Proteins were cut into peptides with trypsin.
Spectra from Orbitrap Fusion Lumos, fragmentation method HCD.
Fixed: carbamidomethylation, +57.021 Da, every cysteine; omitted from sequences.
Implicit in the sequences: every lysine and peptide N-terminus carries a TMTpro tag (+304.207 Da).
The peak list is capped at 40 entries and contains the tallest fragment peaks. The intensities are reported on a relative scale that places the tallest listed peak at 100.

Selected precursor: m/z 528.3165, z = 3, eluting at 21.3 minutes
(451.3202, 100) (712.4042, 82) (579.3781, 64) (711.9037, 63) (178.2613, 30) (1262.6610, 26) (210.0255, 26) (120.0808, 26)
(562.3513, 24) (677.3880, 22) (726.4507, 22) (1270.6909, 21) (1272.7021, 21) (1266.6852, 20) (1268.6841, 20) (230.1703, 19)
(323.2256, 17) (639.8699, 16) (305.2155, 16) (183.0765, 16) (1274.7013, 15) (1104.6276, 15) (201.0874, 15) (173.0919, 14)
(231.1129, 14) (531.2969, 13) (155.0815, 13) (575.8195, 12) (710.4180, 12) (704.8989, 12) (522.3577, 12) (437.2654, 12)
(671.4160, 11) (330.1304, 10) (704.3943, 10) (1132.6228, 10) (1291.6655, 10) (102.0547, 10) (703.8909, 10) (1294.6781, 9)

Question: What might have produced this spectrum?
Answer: RVQANMGAK
Assignment confidence: 0.99
Other contenders: none in contention

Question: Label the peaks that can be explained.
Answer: 451.3202 is y1, 522.3577 is y2, 579.3781 is y3, 710.4180 is y4, 437.2654 is b5^2+, 531.2969 is b7^2+, 1132.6228 is b8, 562.3513 is y3-17, 671.4160 is b3-17, 1104.6276 is a8, 305.2155 is intact tag

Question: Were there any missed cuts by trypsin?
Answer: Count: 1. Location: after R1.

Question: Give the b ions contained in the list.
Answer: b5, b7 and b8.